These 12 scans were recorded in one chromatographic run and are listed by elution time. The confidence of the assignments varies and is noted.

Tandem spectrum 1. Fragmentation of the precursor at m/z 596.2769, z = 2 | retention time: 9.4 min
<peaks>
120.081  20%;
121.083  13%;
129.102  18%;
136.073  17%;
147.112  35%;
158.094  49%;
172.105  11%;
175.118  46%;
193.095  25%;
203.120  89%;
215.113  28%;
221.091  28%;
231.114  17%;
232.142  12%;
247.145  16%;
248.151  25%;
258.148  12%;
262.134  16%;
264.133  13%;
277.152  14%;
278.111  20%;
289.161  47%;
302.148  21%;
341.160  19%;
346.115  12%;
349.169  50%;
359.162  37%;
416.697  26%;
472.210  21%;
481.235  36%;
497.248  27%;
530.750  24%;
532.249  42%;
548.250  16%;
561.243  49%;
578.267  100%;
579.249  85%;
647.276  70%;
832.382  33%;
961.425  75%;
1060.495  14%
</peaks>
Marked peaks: {"203.120": "a2", "961.425": "y8", "647.276": "y6", "158.094": "y1-NH3", "289.161": "y3", "175.118": "y1", "532.249": "y5", "832.382": "y7", "215.113": "y2-NH3", "416.697": "y7^2", "530.750": "y9^2", "472.210": "y8-H2O^2", "231.114": "b2", "1060.495": "y9", "232.142": "y2"}
What it could be: {"MVEK[+57.0215]DQDGGR": "75%"}
Precursor neutral mass: 1190.539 Da

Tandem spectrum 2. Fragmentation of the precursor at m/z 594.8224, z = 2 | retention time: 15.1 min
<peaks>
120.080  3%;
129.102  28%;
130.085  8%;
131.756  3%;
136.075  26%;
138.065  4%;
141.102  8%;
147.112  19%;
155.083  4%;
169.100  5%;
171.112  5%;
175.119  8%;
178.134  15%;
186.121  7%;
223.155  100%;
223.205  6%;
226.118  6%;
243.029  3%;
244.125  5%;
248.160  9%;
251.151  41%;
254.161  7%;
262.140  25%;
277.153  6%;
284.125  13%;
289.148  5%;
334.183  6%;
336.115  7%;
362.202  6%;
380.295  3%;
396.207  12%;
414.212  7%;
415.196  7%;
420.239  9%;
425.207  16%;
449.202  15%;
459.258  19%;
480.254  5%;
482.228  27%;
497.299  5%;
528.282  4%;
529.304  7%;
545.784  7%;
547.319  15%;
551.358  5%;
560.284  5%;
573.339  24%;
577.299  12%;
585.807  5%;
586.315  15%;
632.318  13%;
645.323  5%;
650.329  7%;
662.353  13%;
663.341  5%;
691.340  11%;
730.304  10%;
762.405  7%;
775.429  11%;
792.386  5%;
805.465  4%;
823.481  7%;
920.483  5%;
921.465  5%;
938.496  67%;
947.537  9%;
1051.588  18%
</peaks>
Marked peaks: {"223.155": "a2", "938.496": "y7", "251.151": "b2", "129.102": "y1-H2O", "136.075": "Y immonium", "147.112": "y1", "1051.588": "y8", "547.319": "y4", "586.315": "precursor-NH3^2", "662.353": "y5", "396.207": "b3-H2O", "577.299": "int(YIDK[+57.0215])", "775.429": "y6", "248.160": "y2", "130.085": "y1-NH3", "414.212": "b3", "529.304": "y4-H2O", "415.196": "int(DK[+57.0215]N)", "277.153": "int(IY)", "362.202": "y3", "920.483": "y7-H2O", "585.807": "precursor-H2O^2", "645.323": "y5-NH3", "921.465": "y7-NH3"}
What it could be: {"HIYIDK[+57.0215]NTK": "75%"}
Precursor neutral mass: 1187.630 Da

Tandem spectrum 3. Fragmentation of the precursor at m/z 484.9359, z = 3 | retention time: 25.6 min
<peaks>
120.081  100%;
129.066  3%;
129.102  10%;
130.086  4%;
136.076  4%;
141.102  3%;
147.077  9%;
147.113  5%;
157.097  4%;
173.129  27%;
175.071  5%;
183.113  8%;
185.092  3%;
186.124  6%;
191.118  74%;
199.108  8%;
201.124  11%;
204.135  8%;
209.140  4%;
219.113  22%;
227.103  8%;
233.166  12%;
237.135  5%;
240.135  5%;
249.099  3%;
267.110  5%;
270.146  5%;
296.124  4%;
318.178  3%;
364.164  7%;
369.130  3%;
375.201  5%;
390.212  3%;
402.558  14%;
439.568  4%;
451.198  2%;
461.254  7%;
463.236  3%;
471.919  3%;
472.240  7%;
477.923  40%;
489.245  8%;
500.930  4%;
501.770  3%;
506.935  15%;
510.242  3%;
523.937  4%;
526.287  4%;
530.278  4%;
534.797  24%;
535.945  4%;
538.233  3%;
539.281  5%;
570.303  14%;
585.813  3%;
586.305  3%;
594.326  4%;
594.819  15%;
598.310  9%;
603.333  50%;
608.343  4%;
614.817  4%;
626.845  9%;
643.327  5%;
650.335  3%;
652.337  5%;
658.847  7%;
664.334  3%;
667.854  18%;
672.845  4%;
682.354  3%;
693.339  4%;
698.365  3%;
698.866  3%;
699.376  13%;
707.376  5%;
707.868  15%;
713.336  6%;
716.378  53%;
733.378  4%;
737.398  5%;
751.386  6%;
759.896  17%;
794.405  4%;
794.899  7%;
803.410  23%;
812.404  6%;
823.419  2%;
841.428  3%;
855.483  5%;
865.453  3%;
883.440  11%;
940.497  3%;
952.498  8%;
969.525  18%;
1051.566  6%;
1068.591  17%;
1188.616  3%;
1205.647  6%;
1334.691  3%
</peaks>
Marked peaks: {"173.129": "a2", "570.303": "y10^2", "883.440": "y8", "201.124": "b2", "626.845": "y11^2", "598.310": "y5", "183.113": "b2-H2O", "461.254": "y4", "713.336": "y6", "812.404": "y7", "390.212": "y3"}
What it could be: {"SLIAK[+57.0215]AVDHATNR": "40%"}
Precursor neutral mass: 1451.786 Da

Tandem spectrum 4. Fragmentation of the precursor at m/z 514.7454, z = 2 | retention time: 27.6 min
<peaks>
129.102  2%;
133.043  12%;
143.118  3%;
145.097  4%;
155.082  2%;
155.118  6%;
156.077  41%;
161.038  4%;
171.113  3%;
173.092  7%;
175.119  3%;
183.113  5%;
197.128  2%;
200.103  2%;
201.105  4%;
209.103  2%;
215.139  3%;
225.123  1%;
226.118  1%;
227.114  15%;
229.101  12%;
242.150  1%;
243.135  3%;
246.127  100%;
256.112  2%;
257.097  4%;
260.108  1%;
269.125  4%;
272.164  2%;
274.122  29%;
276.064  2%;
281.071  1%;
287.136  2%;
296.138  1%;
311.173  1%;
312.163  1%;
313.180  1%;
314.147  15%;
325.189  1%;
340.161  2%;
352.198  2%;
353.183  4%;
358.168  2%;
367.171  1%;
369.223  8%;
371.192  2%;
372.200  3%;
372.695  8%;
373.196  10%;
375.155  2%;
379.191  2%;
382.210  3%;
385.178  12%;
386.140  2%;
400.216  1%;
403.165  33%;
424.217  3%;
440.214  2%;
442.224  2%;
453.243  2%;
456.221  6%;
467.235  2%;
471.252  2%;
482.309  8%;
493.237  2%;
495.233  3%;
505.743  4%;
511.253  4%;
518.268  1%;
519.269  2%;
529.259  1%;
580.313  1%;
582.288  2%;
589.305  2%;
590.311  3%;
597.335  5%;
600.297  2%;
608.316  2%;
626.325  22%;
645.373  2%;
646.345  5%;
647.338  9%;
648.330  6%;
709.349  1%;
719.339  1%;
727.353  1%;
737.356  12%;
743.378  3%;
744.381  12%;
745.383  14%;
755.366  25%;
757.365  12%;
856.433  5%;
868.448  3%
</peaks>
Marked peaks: {"246.127": "a2", "156.077": "y1", "403.165": "b3", "274.122": "b2", "755.366": "y8", "626.325": "y7", "227.114": "y2", "314.147": "y3", "133.043": "a1", "737.356": "y8-H2O", "385.178": "y4", "456.221": "y5", "505.743": "precursor-H2O^2", "243.135": "int(LE)", "868.448": "y9", "215.139": "int(LE-CO)", "171.113": "int(LG)", "143.118": "int(LG-CO)", "495.233": "y6-H2O", "608.316": "y7-H2O", "287.136": "int(GAAS)", "209.103": "y2-H2O", "256.112": "b2-H2O", "371.192": "int(ELGA)", "200.103": "int(GAA)", "225.123": "int(LE-H2O)", "242.150": "int(LGA)", "296.138": "y3-H2O", "367.171": "y4-H2O"}
What it could be: {"C[+57.0215]LELGAASAH": "99%"}
Precursor neutral mass: 1027.476 Da

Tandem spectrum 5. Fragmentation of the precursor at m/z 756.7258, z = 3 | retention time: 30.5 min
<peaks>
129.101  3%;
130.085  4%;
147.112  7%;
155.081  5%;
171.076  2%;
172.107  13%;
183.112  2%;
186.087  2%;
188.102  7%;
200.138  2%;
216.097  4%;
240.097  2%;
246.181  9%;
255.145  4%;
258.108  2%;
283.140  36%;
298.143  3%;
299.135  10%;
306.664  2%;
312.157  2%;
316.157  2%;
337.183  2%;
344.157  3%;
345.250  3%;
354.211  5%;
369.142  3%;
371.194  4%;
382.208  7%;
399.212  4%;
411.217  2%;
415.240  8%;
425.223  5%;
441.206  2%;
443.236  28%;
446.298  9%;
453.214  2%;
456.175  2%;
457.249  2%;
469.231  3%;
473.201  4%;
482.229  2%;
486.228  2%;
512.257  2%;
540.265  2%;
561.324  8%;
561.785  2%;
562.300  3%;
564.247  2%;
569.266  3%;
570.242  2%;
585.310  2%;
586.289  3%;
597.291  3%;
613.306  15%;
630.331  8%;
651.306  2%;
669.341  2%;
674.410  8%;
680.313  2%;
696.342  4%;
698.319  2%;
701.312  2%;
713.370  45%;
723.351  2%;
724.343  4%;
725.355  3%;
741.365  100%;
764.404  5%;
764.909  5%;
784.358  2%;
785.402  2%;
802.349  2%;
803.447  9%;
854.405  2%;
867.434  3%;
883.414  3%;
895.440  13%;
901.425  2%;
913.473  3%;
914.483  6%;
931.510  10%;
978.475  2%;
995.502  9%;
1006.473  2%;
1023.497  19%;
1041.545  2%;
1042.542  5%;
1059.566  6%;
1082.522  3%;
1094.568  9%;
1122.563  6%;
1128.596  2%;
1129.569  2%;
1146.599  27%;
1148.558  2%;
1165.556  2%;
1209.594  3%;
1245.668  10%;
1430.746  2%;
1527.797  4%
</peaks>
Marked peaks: {"741.365": "b8", "713.370": "a8", "283.140": "int(GQP)", "443.236": "b5", "1146.599": "y10", "1023.497": "b11", "613.306": "b7", "895.440": "b10", "931.510": "y8", "1245.668": "y11", "299.135": "int(P[+15.9949]GQ)", "246.181": "y2", "803.447": "y7", "995.502": "a11", "1094.568": "a12", "446.298": "y4", "674.410": "y6", "561.324": "y5", "415.240": "a5", "147.112": "y1", "382.208": "int(PGQV)", "188.102": "int(SQ-CO)", "1122.563": "b12", "914.483": "y8-NH3", "1059.566": "y9", "1042.542": "y9-NH3", "425.223": "b5-H2O", "155.081": "int(PG)", "764.909": "y14^2+i", "764.404": "y14^2", "216.097": "int(SQ)", "1527.797": "y14", "724.343": "b8-NH3", "473.201": "int(SQQE)", "130.085": "y1-NH3", "371.194": "int(QEL)", "129.101": "y1-H2O", "345.250": "y3", "1209.594": "b13", "344.157": "int(SQQ)", "913.473": "y17^2", "512.257": "b11^2", "171.076": "int(P[+15.9949]G)", "1129.569": "y10-NH3", "258.108": "int(QE)", "585.310": "a7", "1430.746": "y13", "1006.473": "b11-NH3", "240.097": "int(QE-H2O)", "186.087": "int(GQ)", "723.351": "b8-H2O", "1128.596": "y10-H2O", "561.785": "b12^2", "457.249": "y8-H2O^2"}
What it could be: {"RGAGTP[+15.9949]GQPGQVSQQELDTVVK": "75%"}
Precursor neutral mass: 2267.156 Da

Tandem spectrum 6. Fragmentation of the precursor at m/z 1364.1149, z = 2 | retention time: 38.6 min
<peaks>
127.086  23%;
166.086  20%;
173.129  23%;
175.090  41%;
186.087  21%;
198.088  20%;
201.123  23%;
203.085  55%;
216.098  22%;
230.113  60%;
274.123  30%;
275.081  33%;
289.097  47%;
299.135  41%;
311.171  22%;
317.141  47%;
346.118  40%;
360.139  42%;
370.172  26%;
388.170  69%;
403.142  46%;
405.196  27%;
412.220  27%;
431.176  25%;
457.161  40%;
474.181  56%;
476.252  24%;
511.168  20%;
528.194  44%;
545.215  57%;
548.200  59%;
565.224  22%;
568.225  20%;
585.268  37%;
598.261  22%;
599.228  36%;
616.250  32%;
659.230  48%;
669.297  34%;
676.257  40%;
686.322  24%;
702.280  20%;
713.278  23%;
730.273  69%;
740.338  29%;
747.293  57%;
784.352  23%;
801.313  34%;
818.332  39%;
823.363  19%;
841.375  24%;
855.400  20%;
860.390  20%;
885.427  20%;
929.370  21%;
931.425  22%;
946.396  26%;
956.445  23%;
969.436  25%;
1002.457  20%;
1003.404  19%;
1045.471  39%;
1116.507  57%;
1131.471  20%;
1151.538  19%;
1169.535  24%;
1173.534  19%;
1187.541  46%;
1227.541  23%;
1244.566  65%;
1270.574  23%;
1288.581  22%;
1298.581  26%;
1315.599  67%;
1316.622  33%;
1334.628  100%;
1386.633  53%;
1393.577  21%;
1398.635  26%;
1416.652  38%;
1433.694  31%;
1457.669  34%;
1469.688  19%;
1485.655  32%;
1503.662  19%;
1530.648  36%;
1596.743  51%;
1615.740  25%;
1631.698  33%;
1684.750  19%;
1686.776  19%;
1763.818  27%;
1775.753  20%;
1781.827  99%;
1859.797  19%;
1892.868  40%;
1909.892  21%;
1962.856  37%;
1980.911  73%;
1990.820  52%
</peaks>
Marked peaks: {"1334.628": "y14", "1781.827": "y18", "1980.911": "y20", "730.273": "b7-NH3", "388.170": "b4", "548.200": "b5", "747.293": "b7", "203.085": "b2", "1990.820": "b20", "1596.743": "y16", "659.230": "b6-NH3", "175.090": "a2", "676.257": "b6", "346.118": "int(ANC[+57.0215])", "1892.868": "y19-NH3", "818.332": "b8", "1416.652": "y15-NH3", "1962.856": "a20", "1530.648": "b14", "801.313": "b8-NH3", "1631.698": "b15", "1316.622": "y14-H2O", "1433.694": "y15", "274.123": "b3", "1763.818": "y18-H2O", "946.396": "b9", "476.252": "y4-H2O", "1227.541": "y24^2", "216.098": "int(SGA)", "1909.892": "y19", "1393.577": "b13", "929.370": "b9-NH3", "1131.471": "b11", "166.086": "y1", "1775.753": "b17", "198.088": "int(SGA-H2O)", "1003.404": "b10"}
What it could be: {"AMANC[+57.0215]QAAQGQYVHTGSSGAAATQSLF": "99%"}
Precursor neutral mass: 2726.215 Da

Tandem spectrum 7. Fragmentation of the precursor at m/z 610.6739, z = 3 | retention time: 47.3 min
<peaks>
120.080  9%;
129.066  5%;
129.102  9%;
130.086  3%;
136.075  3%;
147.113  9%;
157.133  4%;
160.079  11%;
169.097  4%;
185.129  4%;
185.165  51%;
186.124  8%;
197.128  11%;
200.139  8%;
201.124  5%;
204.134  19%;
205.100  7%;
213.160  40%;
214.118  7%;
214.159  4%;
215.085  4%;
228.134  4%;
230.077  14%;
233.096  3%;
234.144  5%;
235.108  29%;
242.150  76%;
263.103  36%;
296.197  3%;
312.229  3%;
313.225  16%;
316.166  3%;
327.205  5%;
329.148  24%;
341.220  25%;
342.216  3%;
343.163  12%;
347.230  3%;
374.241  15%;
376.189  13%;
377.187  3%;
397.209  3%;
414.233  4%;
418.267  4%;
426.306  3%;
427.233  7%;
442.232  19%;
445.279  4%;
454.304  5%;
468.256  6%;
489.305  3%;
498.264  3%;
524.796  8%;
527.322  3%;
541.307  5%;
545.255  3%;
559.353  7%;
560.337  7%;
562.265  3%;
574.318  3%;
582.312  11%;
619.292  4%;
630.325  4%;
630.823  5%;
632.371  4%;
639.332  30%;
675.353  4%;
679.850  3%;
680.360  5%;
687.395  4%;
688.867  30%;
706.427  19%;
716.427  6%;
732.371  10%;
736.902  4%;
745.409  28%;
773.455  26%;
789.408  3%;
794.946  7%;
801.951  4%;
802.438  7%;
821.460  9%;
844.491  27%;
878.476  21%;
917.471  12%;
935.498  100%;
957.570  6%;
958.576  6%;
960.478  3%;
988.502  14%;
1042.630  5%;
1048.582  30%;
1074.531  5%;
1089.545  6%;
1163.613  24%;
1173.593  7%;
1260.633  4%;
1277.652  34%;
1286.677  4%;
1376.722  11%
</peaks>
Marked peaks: {"935.498": "y9", "242.150": "b3", "185.165": "int(LV-CO)", "213.160": "int(LV)", "263.103": "int(DF)", "1277.652": "y12", "1048.582": "y10", "688.867": "y13^2", "639.332": "y12^2", "235.108": "int(DF-CO)", "745.409": "y14^2", "341.220": "b4", "1163.613": "y11", "329.148": "int(VND)", "878.476": "y8", "442.232": "int(IVND)", "706.427": "y6", "204.134": "y2", "313.225": "a4", "374.241": "y4", "230.077": "int(ND)", "343.163": "int(NDL)", "582.312": "y11^2", "1376.722": "y13", "821.460": "y7", "129.102": "y1-H2O", "120.080": "F immonium", "147.113": "y1", "524.796": "y10^2", "186.124": "y2-H2O", "559.353": "y5", "214.118": "int(VN)", "794.946": "y15^2", "468.256": "y9^2", "630.823": "y12-NH3^2", "680.360": "y13-NH3^2", "327.205": "int(IVN)", "454.304": "b5", "129.066": "b2", "157.133": "int(AL-CO)", "214.159": "a3", "1260.633": "y12-NH3", "185.129": "int(AL)", "736.902": "y14-NH3^2", "228.134": "int(LGG)", "630.325": "y12-H2O^2", "130.086": "y1-NH3", "679.850": "y13-H2O^2", "426.306": "a5", "312.229": "int(VIV)"}
What it could be: {"GALVIVNDLGGDFK[+57.0215]GIGK": "75%"}
Precursor neutral mass: 1829.000 Da

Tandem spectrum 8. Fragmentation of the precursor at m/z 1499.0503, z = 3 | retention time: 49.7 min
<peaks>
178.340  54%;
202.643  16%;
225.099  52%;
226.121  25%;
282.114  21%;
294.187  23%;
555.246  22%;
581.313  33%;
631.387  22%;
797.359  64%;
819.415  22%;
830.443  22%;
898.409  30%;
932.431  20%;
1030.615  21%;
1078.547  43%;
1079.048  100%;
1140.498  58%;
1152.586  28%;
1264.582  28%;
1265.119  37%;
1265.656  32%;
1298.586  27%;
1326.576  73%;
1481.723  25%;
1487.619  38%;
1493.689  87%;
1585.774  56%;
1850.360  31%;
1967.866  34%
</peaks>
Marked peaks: {"1079.048": "y18^2", "1326.576": "b11", "797.359": "b7", "1140.498": "b10", "225.099": "b2", "1265.119": "y21^2", "581.313": "y4", "898.409": "b8", "1152.586": "y19^2", "294.187": "y2", "819.415": "y6", "282.114": "b3"}
What it could be: {"HSGLC[+57.0215]LETQNWPDSVNQPQFPPALLRPGEEYN[+0.9840]HTTWFK": "50%", "HSGLC[+57.0215]LETQNWPDSVNQPQFPPALLRPGEEYNHTTWFK picked at isotope +1": "25%", "HSGLC[+57.0215]LETQNWPDSVNQPQ[+0.9840]FPPALLRPGEEYNHTTWFK": "5%", "HSGLC[+57.0215]LETQNWPDSVN[+0.9840]QPQFPPALLRPGEEYNHTTWFK": "5%"}
Precursor neutral mass: 4494.129 Da

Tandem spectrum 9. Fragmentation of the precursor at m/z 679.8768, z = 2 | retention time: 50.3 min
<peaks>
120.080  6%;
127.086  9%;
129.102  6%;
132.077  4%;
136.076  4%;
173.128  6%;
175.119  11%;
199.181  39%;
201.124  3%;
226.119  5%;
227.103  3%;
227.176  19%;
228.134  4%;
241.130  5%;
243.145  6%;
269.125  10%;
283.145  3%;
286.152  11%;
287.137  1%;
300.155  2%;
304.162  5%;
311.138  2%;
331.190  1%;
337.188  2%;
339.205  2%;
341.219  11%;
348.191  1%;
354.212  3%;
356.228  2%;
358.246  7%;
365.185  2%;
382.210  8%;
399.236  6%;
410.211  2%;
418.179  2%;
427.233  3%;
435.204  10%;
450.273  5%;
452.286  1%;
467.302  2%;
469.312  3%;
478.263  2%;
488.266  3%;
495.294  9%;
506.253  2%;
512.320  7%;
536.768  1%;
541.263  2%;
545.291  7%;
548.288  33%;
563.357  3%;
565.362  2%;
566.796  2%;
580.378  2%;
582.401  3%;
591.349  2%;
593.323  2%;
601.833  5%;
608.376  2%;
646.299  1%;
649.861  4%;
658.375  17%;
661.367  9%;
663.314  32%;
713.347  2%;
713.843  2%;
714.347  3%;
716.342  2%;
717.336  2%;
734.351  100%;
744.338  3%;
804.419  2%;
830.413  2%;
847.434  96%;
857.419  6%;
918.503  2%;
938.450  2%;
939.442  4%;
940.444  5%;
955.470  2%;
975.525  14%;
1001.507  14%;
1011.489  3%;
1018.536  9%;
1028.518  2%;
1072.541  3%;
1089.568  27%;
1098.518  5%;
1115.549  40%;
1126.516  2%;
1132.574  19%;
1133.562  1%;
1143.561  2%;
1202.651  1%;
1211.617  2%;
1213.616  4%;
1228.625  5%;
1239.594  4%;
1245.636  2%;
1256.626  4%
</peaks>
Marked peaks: {"734.351": "y6", "847.434": "y7", "1115.549": "y9-NH3", "199.181": "a2", "548.288": "y4", "663.314": "y5", "227.176": "b2", "1132.574": "y9", "1001.507": "y8-NH3", "286.152": "y2-H2O", "341.219": "b3", "175.119": "y1", "435.204": "y3", "495.294": "b4-NH3", "1018.536": "y8", "512.320": "b4", "399.236": "int(LNK[+43.0058])", "304.162": "y2", "228.134": "int(LN)", "716.342": "y6-H2O", "300.155": "int(LAD)", "418.179": "y3-NH3", "566.796": "y9^2", "356.228": "int(K[+43.0058]LA)", "608.376": "b5-NH3", "830.413": "y7-NH3", "287.137": "y2-NH3"}
What it could be: {"LLNK[+43.0058]LADLMER": "90%"}
Precursor neutral mass: 1357.739 Da

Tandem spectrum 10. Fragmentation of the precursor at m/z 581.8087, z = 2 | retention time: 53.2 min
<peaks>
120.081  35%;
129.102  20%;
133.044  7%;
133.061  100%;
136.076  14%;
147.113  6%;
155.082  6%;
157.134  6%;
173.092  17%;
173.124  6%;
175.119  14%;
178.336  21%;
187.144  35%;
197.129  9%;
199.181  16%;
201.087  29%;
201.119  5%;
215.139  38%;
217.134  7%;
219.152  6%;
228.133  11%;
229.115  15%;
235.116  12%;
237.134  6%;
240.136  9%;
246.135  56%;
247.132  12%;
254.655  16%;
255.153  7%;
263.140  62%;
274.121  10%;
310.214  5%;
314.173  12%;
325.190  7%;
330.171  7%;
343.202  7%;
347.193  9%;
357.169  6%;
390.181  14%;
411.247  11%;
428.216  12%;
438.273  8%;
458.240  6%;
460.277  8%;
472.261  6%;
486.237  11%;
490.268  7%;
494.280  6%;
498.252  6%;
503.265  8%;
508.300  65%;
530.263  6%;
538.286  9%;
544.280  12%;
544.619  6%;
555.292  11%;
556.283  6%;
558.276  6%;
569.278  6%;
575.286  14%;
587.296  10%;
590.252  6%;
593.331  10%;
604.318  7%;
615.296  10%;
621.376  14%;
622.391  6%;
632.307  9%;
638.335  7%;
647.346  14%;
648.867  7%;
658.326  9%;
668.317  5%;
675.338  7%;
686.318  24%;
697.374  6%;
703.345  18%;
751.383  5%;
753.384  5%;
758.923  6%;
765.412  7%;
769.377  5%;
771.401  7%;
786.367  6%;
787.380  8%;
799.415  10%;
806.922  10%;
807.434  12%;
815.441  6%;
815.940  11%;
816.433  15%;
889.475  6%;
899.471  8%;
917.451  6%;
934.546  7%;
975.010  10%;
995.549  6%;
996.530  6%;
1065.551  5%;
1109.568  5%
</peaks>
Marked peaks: {"133.061": "y1", "120.081": "F immonium", "201.087": "b2", "686.318": "b7-NH3", "703.345": "b7", "173.092": "a2", "229.115": "y2-NH3", "816.433": "b8", "575.286": "b5", "390.181": "int(NFGA)", "314.173": "b3", "428.216": "b4", "632.307": "b6", "347.193": "y3", "899.471": "b9-H2O", "460.277": "y4", "330.171": "y3-NH3"}
What it could be: {"AELNFGAITLN": "99%"}
Precursor neutral mass: 1161.603 Da

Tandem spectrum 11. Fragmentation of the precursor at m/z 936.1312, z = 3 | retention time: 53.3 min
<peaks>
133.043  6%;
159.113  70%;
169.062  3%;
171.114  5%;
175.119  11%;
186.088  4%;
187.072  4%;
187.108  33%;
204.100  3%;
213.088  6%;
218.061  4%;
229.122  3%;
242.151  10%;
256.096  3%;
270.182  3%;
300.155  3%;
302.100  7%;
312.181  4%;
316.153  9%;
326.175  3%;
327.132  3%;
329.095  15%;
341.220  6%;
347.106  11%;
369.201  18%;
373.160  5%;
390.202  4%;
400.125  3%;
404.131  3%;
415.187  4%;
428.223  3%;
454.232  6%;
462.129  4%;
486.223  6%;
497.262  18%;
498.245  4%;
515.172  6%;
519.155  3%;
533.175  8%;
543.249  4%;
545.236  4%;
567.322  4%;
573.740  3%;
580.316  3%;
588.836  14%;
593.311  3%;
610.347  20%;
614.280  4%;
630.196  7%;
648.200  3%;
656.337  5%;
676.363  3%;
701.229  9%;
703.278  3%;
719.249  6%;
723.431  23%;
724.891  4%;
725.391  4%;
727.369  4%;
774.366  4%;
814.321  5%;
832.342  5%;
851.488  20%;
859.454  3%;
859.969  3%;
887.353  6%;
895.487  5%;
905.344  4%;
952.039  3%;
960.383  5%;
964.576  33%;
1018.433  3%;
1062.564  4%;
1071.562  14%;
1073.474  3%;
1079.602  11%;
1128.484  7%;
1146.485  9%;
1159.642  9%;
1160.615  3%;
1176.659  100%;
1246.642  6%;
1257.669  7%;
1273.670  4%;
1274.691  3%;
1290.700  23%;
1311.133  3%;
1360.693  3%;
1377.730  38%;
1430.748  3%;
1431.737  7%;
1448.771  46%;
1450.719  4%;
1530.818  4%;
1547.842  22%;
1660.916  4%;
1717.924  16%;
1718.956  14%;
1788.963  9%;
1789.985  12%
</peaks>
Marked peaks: {"1176.659": "y10", "159.113": "a2", "1448.771": "y13", "1377.730": "y12", "964.576": "y8", "187.108": "b2", "1290.700": "y11", "723.431": "y6", "1547.842": "y14", "851.488": "y7", "610.347": "y5", "497.262": "y4", "369.201": "y3", "1717.924": "y16", "329.095": "int(EGC[+57.0215]-H2O)", "588.836": "y10^2", "175.119": "y1", "1079.602": "y9", "347.106": "int(EGC[+57.0215])", "242.151": "int(LQ)", "1146.485": "b12", "1159.642": "y10-NH3", "1788.963": "y17", "316.153": "b3", "1431.737": "y13-NH3", "302.100": "int(ADD)", "1128.484": "b12-H2O", "213.088": "int(PD)", "133.043": "C(cam) immonium", "454.232": "int(PDLQ)", "341.220": "int(AGLV)", "171.114": "int(GL)", "1530.818": "y14-NH3", "415.187": "int(DDAL)", "1273.670": "y11-NH3", "725.391": "y13^2+i", "724.891": "y13^2", "1660.916": "y15", "186.088": "int(QG)", "312.181": "y2", "462.129": "int(C[+57.0215]ADD)", "1062.564": "y9-NH3", "567.322": "int(PDLQL)", "218.061": "int(GC[+57.0215])", "187.072": "int(EG)", "905.344": "b9", "1360.693": "y12-NH3", "270.182": "int(GLV)", "1430.748": "y13-H2O", "300.155": "int(DAL)", "326.175": "int(PDL)", "169.062": "int(EG-H2O)", "229.122": "int(VE)", "1018.433": "b10", "327.132": "int(NPD)", "580.316": "y10-NH3^2", "593.311": "y5-NH3"}
What it could be: {"SVEGC[+57.0215]ADDALAGLVASNPDLQLLQGHR": "99%"}
Precursor neutral mass: 2805.372 Da

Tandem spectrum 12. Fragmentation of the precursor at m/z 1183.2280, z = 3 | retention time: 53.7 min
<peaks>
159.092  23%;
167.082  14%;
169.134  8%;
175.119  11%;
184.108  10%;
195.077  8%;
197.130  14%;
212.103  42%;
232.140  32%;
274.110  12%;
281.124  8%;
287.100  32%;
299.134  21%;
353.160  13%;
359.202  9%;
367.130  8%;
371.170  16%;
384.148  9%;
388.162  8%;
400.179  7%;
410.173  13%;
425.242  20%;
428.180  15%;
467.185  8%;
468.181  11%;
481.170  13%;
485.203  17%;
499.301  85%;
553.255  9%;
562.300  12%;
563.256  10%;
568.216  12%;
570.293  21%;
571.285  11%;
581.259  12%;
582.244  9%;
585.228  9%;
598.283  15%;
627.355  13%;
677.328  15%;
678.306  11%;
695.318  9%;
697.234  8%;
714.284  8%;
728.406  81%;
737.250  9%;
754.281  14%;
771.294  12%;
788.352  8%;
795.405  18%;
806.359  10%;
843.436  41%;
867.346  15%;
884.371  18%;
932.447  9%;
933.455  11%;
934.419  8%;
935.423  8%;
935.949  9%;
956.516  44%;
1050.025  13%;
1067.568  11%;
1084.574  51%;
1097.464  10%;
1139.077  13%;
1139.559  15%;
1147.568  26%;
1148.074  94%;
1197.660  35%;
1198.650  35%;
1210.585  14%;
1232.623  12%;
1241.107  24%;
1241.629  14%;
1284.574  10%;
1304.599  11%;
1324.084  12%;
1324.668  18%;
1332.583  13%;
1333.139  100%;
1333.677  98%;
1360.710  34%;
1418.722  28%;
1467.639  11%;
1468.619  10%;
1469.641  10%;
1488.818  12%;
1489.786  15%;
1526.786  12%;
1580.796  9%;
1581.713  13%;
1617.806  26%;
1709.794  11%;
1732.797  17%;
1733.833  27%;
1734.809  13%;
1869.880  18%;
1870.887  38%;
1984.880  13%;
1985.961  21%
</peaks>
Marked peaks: {"499.301": "y5", "728.406": "y7", "1084.574": "y10", "956.516": "y9", "843.436": "y8", "1870.887": "y16+i", "1197.660": "y11", "1360.710": "y12", "287.100": "b3", "232.140": "y2", "1617.806": "y14", "1147.568": "y20^2", "159.092": "W immonium", "299.134": "int(PNS)", "425.242": "int(PVLD)", "884.371": "b9", "1869.880": "y16", "485.203": "int(PNSEG)", "371.170": "int(PSW)", "677.328": "int(PVLDHD)", "428.180": "int(PNSE)", "867.346": "b9-NH3", "598.283": "int(PNSEGL)", "353.160": "int(PSW-H2O)", "627.355": "y6", "481.170": "b5-NH3", "1139.077": "y20-NH3^2", "771.294": "b8", "562.300": "int(PVLDH)", "175.119": "y1", "1067.568": "y10-NH3", "384.148": "b4", "585.228": "b6", "367.130": "b4-NH3", "697.234": "b7-NH3", "281.124": "int(PNS-H2O)"}
What it could be: {"N[+0.9840]GNPNSEGLPSWPVLDHDEQYLQLDTQPAVGR": "80%", "NGN[+0.9840]PNSEGLPSWPVLDHDEQYLQLDTQPAVGR": "15%"}
Precursor neutral mass: 3546.662 Da

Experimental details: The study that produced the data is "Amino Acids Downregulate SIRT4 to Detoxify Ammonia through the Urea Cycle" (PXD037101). The biological source of the sample is Mus musculus. Sample details: material: liver; extract: carbamyl-lysine peptide immunoenrichment. Digestion: trypsin. Fragment spectra were generated by HCD and measured on Orbitrap Fusion Lumos.